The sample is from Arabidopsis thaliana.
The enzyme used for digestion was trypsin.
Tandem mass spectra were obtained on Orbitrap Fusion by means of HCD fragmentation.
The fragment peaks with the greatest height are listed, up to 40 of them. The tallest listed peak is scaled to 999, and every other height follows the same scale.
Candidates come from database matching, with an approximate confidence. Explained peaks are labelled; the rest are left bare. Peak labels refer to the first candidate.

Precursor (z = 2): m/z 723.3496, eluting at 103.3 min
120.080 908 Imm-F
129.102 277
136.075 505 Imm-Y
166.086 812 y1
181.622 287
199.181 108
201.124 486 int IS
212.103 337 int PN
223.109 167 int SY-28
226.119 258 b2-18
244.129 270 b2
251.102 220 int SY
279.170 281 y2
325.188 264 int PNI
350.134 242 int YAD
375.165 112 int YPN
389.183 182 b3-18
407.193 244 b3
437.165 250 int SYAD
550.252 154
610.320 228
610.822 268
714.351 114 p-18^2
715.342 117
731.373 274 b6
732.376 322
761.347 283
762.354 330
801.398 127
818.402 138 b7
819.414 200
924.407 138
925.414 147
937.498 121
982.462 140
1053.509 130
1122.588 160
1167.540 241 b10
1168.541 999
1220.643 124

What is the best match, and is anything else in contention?
DKYPNISYADLF
Confidence: confident

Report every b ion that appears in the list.
b2, b3, b6, b7 and b10.